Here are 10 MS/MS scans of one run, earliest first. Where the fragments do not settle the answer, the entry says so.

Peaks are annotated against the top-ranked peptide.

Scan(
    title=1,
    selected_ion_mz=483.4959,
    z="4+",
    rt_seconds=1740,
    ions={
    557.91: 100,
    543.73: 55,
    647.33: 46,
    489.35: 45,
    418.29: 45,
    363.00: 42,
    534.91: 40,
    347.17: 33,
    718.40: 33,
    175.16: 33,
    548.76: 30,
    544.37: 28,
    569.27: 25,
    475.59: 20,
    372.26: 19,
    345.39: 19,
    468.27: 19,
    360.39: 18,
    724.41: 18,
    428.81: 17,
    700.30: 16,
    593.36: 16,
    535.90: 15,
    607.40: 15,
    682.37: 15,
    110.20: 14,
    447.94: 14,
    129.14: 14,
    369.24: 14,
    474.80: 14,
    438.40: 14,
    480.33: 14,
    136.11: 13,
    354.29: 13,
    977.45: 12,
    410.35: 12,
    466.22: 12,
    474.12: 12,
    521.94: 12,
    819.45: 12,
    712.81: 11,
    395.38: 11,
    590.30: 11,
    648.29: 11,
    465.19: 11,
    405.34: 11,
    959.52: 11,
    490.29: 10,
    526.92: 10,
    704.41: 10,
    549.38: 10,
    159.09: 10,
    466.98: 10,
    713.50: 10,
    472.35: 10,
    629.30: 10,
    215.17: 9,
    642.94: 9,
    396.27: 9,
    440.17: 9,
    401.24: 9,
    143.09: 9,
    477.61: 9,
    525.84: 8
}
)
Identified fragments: immonium H 110.20 | a1 129.14 | immonium W 159.09 | y1 175.16 | y3 347.17 | b6++ 410.35 | y4 418.29 | y5 489.35 | y5 13C 490.29 | b9++ 557.91 | b4 569.27 | y6 590.30 | b10++ 607.40 | y7-H2O 629.30 | b11++ 642.94 | y7 647.33 | y7 13C 648.29 | b5 682.37 | y8 718.40 | b6 819.45 | b8-H2O 959.52 | b8 977.45
Candidates: {"RPWEIHGTHVAGTAAGN[Deamidated]R": "probable"}
Molecular formula: C83H127N29O25 | Error: -0.7 ppm | Explained intensity: 44% | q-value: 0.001 | Order not shown by the fragments: R1-E4, G7-T8, G16-N17

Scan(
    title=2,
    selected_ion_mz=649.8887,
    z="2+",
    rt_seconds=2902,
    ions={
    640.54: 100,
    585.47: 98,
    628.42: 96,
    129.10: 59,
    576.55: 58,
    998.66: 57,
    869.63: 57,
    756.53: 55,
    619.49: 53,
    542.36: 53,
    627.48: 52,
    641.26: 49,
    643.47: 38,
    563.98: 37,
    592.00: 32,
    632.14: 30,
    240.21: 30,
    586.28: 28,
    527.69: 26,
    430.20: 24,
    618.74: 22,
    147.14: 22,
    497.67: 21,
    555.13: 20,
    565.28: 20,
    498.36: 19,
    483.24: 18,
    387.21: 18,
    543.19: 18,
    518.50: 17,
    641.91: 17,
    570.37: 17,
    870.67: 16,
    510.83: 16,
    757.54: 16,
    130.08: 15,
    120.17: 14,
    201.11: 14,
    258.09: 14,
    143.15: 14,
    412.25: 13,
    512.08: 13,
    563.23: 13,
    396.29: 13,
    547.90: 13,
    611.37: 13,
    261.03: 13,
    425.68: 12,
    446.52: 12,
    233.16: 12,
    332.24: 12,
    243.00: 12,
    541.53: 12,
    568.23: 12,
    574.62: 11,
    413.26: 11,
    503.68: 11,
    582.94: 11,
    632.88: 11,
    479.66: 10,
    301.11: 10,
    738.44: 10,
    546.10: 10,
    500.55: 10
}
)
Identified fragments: y1-H2O 129.10 | y1 147.14 | b2 301.11 | y3 332.24 | b3-H2O 412.25 | b3 430.20 | y5 542.36 | y5 13C 543.19 | y10++ 563.98 | prec-H2O++ 641.26 | y6 643.47 | y7 756.53 | y7 13C 757.54 | y8 869.63 | y8 13C 870.67 | y9 998.66
Candidates: {"[Carbamyl]-EKELLTPLGKK": "probable"}
Molecular formula: C58H103N15O18 | Error: +1.8 ppm | Explained intensity: 32% | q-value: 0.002 | Order not shown by the fragments: P7-L8, G9-K10

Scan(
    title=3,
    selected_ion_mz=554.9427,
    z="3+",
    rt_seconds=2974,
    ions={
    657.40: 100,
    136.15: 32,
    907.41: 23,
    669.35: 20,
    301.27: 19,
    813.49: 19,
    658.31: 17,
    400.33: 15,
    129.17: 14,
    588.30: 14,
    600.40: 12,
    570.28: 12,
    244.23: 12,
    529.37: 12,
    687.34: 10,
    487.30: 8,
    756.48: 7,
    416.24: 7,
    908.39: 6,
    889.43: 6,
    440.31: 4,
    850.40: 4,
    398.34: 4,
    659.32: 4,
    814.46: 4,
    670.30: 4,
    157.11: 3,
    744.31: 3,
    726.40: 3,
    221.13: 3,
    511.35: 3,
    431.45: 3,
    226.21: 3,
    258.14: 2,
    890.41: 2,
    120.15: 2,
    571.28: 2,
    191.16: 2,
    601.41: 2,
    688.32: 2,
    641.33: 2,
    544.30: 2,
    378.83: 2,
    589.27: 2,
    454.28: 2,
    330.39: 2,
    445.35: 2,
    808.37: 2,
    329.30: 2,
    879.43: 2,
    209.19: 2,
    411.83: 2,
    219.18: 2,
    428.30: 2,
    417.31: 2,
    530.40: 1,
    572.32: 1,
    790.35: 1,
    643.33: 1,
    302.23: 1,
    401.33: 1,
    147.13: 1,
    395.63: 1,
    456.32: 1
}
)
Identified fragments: no assignments
Candidates: not identified

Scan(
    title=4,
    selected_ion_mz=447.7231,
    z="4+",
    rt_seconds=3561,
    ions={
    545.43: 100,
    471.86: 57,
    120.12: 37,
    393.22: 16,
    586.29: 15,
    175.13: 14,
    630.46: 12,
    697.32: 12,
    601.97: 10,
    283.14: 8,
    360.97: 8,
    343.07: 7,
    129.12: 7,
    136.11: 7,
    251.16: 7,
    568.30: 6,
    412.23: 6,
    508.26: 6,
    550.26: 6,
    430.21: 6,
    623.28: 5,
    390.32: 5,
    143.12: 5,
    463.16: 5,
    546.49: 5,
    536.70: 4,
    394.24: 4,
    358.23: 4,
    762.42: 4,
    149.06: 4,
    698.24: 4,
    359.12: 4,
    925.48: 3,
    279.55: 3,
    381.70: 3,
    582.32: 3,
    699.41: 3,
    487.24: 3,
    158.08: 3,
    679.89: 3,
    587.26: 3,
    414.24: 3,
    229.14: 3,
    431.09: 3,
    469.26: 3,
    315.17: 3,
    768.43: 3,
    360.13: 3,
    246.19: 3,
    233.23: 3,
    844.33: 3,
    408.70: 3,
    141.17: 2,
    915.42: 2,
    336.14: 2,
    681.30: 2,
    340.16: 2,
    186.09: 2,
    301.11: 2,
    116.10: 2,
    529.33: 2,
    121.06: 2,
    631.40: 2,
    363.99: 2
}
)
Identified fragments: immonium F 120.12 | immonium Y 136.11 | y1-NH3 158.08 | y1 175.13 | y2-NH3 229.14 | y2 246.19 | b3-H2O 283.14 | b3 301.11 | y3 393.22 | y3 13C 394.24 | b4-H2O 412.23 | b4 430.21 | y7++ 471.86 | y4 508.26 | b5 529.33 | y8++ 545.43 | b6-H2O 568.30 | b6 586.29 | b6 13C 587.26 | y9++ 601.97 | y5 623.28 | y10++ 630.46 | y11++ 679.89
Candidates: {"N[Deamidated]GKEVGLFYRDDFAR": "secure"}
Molecular formula: C80H118N22O25 | Error: -0.3 ppm | Explained intensity: 68% | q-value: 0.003 | Order not shown by the fragments: N1-K3, Y9-R10

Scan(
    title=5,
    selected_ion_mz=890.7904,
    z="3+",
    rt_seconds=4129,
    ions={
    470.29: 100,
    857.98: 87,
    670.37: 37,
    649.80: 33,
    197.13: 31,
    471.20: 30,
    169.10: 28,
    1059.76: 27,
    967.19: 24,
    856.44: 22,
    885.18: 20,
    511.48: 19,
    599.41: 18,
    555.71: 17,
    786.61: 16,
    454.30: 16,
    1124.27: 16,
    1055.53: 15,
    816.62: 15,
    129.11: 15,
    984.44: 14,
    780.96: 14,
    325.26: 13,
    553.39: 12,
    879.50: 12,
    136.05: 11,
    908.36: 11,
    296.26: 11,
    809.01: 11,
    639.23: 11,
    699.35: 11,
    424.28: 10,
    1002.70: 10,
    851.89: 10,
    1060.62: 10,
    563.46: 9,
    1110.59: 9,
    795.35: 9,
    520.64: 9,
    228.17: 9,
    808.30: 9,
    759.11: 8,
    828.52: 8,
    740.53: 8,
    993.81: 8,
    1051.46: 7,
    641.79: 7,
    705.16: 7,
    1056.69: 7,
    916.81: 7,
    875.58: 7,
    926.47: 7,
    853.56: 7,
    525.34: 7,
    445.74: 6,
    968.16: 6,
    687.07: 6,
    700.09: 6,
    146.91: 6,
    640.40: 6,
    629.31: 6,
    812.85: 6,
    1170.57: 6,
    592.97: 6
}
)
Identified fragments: immonium Y 136.05 | a2 169.10 | b2 197.13 | b3 296.26 | b4 424.28 | y4 470.29 | y4 13C 471.20 | a5 525.34 | b5 553.39 | y5 599.41 | y11++ 649.80 | y6 670.37 | b13++ 687.07 | y12++ 699.35 | y13++ 780.96 | y14++ 816.62 | y7 856.44 | y23+++ 857.98 | prec-H2O+++ 885.18 | y16++ 916.81 | b9 926.47 | y17++ 967.19 | y8 984.44 | y18++ 1002.70 | y9 1055.53 | y9 13C 1056.69 | y19++ 1059.76 | b11 1110.59 | y20++ 1124.27 | y10 1170.57
Candidates: {"VPVQENATSIAYVKDAQWAEPPSR[Methyl]": "favoured", "VPVQENATSIAYVKDAQWAE[Methyl]PPSR": "outside chance"}

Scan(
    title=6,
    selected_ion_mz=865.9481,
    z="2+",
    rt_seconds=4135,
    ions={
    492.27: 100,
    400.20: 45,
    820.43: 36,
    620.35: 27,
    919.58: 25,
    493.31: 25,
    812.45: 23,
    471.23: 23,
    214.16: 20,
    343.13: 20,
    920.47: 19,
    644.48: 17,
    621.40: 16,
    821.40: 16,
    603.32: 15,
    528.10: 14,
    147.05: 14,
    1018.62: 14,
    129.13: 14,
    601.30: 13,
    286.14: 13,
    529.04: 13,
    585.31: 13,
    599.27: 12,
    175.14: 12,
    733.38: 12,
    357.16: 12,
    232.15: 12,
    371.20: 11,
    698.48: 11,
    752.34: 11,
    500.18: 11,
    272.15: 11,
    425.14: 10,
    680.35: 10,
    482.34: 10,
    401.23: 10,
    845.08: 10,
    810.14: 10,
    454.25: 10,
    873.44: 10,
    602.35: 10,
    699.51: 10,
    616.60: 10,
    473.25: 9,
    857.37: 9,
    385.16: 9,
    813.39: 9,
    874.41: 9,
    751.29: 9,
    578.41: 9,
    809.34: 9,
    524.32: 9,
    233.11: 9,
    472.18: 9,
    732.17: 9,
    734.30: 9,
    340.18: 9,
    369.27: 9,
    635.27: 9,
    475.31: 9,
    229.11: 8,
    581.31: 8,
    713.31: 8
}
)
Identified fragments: y1 175.14 | b2 214.16 | y2 232.15 | b3 343.13 | b4 400.20 | b4 13C 401.23 | b5 471.23 | b5 13C 472.18 | y4 492.27 | y4 13C 493.31 | a6 500.18 | b7 585.31 | y5-NH3 603.32 | y5 620.35 | b8 713.31 | y6 733.38 | b9 812.45 | b9 13C 813.39 | y7 820.43 | y7 13C 821.40 | y8 919.58 | y9 1018.62
Candidates: {"[Carbamyl]-AVEGAGGQVVSLQPYGR": "probable"}
Molecular formula: C74H119N23O25 | Error: +4.0 ppm | Explained intensity: 52% | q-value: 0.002 | Order not shown by the fragments: A1-V2, P14-Y15

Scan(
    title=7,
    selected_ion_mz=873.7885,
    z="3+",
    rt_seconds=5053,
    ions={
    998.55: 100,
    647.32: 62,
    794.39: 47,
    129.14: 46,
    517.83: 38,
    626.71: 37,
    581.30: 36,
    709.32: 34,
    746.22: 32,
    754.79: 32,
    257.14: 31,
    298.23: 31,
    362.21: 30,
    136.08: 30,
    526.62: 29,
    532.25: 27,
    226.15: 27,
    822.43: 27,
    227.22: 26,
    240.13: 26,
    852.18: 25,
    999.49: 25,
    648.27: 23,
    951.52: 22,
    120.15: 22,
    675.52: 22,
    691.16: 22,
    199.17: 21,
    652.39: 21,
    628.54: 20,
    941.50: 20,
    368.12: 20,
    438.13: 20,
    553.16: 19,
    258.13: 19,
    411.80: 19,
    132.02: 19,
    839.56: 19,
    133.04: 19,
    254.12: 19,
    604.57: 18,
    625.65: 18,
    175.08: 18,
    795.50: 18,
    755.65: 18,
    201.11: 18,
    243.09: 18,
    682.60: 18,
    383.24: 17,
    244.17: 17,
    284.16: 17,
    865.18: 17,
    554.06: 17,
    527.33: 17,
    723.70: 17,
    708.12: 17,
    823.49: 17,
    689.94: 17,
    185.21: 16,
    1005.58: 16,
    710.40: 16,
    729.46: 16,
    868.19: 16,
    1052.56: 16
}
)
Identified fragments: immonium F 120.15 | y1-H2O 129.14 | b3-NH3 240.13 | b3 257.14 | y3 362.21 | b9++ 411.80 | y5 532.25 | b6 581.30 | b13++ 626.71 | y6 647.32 | y6 13C 648.27 | b7 652.39 | y12-H2O++ 675.52 | b14++ 691.16 | b8 709.32 | b8 13C 710.40 | b15++ 754.79 | y7 794.39 | y7 13C 795.50 | b9 822.43 | b9 13C 823.49 | y8 941.50 | b10 951.52 | y9 998.55 | y9 13C 999.49 | b11 1052.56
Candidates: {"AANKPVAGLETAEQQIGFFN[Deamidated]GLSQK": "secure"}
Molecular formula: C116H183N31O38 | Error: +3.7 ppm | Explained intensity: 51% | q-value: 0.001 | Order not shown by the fragments: A1-N3, K4-V6, A12-E13, G21-L22, S23-K25

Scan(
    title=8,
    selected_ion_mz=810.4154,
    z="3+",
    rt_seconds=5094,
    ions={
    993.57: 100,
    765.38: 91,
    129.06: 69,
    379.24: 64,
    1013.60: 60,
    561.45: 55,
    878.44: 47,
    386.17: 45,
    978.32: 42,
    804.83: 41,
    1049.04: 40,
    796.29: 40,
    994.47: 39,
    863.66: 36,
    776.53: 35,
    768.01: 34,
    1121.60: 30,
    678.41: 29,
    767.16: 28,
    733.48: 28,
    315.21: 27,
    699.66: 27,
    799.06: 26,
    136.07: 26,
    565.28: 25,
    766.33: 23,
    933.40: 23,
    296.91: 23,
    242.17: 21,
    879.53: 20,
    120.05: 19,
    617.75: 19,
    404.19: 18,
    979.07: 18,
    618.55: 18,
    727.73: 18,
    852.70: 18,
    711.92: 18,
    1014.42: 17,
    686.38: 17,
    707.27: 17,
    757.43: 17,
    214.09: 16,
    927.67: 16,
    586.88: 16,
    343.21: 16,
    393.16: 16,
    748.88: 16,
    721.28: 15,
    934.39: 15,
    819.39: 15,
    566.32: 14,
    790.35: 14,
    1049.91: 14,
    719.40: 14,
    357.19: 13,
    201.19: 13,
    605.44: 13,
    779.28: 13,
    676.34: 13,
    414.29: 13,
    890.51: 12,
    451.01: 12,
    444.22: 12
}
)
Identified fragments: immonium F 120.05 | immonium Y 136.07 | b2-H2O or y2-H2O 214.09 | b3-H2O 315.21 | y3 379.24 | b4-H2O 386.17 | b4 404.19 | y10++ 561.45 | y5 565.28 | y11++ 617.75 | a7 or y18+++ 676.34 | y6 678.41 | b7-H2O 686.38 | y20+++ or b20+++ 733.48 | y13++ 748.88 | y7 765.38 | y7 13C 766.33 | b14++ 776.53 | y15++ 863.66 | y8 878.44 | y8 13C 879.53 | y16++ 927.67 | b9 933.40 | b9 13C 934.39 | y17++ 978.32 | y9 993.57 | y9 13C 994.47 | y18++ 1013.60 | y19++ 1049.04 | y10 1121.60
Candidates: {"[Carbamyl]-STTAATKNDYVIKDISLADFGR": "uncertain"}

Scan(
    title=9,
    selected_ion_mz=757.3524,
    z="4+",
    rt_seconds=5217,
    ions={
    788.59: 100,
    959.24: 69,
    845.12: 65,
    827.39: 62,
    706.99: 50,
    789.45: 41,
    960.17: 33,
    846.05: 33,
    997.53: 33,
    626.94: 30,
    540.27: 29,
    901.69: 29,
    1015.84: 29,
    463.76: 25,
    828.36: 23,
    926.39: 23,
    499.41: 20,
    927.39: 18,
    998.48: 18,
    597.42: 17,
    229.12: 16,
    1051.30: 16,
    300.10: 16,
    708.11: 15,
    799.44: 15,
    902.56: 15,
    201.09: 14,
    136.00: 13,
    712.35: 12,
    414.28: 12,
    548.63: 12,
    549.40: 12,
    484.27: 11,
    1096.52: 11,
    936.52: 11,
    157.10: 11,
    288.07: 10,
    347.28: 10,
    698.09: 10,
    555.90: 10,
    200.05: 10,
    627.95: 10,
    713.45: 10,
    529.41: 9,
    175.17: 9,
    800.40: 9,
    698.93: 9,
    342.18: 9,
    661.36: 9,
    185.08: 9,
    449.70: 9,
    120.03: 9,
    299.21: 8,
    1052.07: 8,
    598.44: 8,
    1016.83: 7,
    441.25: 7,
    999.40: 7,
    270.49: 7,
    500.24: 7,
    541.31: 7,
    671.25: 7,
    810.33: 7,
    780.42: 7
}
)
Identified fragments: immonium Y 136.00 | y1 175.17 | b5++ or y5++ 299.21 | y3 347.28 | b7++ 414.28 | b8++ 463.76 | y4 484.27 | b9++ 499.41 | b4 540.27 | b4 13C 541.31 | b10++ 555.90 | y5 597.42 | y11++ 626.94 | y12++ 706.99 | b6 or y6 712.35 | y13++ 788.59 | y7 799.44 | y7 13C 800.40 | b7-NH3 810.33 | b7 827.39 | b7 13C 828.36 | y14++ 845.12 | y15++ 901.69 | b8 926.39 | y8 936.52 | y16++ 959.24 | b9 997.53 | b9 13C 998.48 | y17++ 1015.84 | y18++ 1051.30 | y9 1096.52
Candidates: {"[Carbamyl]-RDPQGDDVAIDILYC[Carbamidomethyl]GVC[Carbamidomethyl]HSDLHTAR": "favoured"}

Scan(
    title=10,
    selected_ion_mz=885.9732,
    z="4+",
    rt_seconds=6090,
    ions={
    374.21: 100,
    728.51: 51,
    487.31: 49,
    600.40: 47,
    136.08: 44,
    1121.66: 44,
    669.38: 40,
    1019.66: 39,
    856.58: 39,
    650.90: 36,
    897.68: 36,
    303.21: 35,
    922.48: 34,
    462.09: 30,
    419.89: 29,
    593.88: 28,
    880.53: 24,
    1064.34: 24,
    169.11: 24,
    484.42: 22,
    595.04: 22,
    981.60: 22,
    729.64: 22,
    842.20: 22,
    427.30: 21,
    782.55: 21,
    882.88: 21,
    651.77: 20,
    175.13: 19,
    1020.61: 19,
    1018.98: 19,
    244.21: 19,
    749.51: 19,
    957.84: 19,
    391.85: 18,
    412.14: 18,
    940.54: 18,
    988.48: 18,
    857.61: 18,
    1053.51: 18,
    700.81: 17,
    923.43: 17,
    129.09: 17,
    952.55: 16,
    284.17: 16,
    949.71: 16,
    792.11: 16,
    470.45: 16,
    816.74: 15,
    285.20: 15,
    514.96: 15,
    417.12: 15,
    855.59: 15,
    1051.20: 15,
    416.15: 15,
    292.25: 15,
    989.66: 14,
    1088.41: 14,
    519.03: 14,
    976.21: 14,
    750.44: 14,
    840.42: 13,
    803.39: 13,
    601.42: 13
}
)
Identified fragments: a1 129.09 | immonium Y 136.08 | y1 175.13 | y4++ 244.21 | y2 303.21 | y3 374.21 | b7++ 391.85 | b8++ 427.30 | b4 484.42 | y4 487.31 | y5 600.40 | y5 13C 601.42 | y11++ 650.90 | b6 669.38 | y6 728.51 | y6 13C 729.64 | b7 782.55 | y7 856.58 | y7 13C 857.61 | b17++ 897.68 | b9 940.54 | y8 1019.66 | y8 13C 1020.61 | b10 1053.51
Candidates: {"RLVDGQIASIPAFRGPN[Deamidated]GQFDPALYQQLLAQR": "favoured", "RLVDGQIASIPAFR[Deamidated]GPNGQFDPALYQQLLAQR": "outside chance"}

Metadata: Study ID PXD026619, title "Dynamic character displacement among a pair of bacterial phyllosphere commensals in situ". Species listed for the study: Rhizobium sp. Leaf68 and Sphingomonas sp. Leaf257. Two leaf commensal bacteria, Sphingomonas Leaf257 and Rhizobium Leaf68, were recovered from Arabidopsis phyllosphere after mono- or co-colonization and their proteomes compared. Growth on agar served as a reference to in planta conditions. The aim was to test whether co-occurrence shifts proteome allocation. Digest: trypsin. MS instrument: Orbitrap Fusion | fragmentation: HCD. Low-resolution MS/MS; allow 0.5 m/z on fragment masses.